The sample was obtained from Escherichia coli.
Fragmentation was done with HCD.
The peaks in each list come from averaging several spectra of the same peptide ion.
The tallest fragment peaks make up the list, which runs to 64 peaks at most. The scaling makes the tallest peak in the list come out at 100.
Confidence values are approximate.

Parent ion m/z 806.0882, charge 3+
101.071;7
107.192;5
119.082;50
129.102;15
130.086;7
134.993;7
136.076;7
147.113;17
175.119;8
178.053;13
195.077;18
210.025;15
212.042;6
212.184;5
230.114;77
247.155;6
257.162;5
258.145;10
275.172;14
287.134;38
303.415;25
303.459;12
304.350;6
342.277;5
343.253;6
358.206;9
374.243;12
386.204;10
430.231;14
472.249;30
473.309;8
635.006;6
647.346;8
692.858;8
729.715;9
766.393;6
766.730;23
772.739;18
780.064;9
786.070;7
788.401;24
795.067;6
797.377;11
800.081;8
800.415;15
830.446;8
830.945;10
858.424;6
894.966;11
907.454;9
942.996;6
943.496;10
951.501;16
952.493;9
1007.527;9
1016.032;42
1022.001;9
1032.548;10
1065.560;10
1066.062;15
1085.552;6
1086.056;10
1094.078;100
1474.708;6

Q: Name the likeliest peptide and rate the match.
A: TQGVELEIRKDDGNTIM[Carbamyl]VVQK
Estimated confidence: secure, 99%

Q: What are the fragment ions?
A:
m/z 101.071: imm. Q
m/z 129.102: y1-H2O
m/z 130.086: y1-NH3
m/z 147.113: y1
m/z 230.114: b2
m/z 257.162: y2-H2O
m/z 258.145: y2-NH3
m/z 275.172: y2
m/z 287.134: b3
m/z 358.206: a4
m/z 374.243: y3
m/z 386.204: b4
m/z 473.309: y4
m/z 647.346: y5
m/z 692.858: b12^2
m/z 729.715: y19^3
m/z 800.081: p-H2O^3
m/z 800.415: p-NH3^3
m/z 830.446: y14^2
m/z 830.945: y14^2 iso1
m/z 894.966: y15^2
m/z 942.996: y16-NH3^2
m/z 943.496: y16-NH3^2 iso1
m/z 951.501: y16^2
m/z 1007.527: y17-NH3^2
m/z 1016.032: y17^2
m/z 1022.001: b18^2
m/z 1032.548: y9
m/z 1065.560: y18^2
m/z 1066.062: y18^2 iso1
m/z 1085.552: y19-NH3^2
m/z 1086.056: y19-NH3^2 iso1
m/z 1094.078: y19^2